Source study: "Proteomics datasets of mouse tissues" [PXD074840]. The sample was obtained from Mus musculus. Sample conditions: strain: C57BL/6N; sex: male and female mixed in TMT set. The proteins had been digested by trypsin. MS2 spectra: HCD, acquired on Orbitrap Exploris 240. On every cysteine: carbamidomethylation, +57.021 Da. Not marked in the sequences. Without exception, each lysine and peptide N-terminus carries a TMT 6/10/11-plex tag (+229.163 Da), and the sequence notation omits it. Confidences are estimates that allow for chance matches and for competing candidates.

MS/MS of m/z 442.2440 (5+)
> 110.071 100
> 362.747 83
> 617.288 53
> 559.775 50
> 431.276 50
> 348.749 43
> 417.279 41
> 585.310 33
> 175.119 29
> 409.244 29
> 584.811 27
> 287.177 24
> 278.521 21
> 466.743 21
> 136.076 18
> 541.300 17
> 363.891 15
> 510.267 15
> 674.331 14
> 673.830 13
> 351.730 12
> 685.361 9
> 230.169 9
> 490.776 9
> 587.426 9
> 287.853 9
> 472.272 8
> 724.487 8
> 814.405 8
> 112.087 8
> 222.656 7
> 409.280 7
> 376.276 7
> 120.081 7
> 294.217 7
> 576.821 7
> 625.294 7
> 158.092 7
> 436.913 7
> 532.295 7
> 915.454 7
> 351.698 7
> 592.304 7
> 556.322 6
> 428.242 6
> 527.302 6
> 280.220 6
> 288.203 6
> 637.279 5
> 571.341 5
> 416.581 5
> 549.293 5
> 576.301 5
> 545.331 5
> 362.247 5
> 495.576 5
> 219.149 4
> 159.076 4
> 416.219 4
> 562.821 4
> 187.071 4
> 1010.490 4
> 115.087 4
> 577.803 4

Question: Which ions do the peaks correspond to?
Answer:
mz,ion
175.119,y1 +R
288.203,y2 +I
222.656,y3^2 +R
287.177,y4^2 +E
351.698,y5^2 +E
416.219,y6^2 +E
466.743,y7^2 +T
559.775,y9^2 +GE
617.288,y10^2 +D
673.830,y11^2 +L
587.426,b1 +K
294.217,b1^2
724.487,b2 +H
362.747,b2^2
431.276,b3^2 +H
287.853,b3^3
545.331,b5^2 +LD
363.891,b5^3
158.092,y1-NH3
556.322,y4-NH3
685.361,y5-NH3
814.405,y6-NH3
915.454,y7-NH3
159.076,GE-CO internal
187.071,GE internal
110.071,immonium H
112.087,immonium R-NH3
230.169,whole tag
674.331,y11^2 isotope

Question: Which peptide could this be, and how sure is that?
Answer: KHHLDGETEEERIR, 99%

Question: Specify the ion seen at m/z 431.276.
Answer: The peak at m/z 431.276 belongs to b3^2, i.e. the first 3 residues (KHH), charge 2+.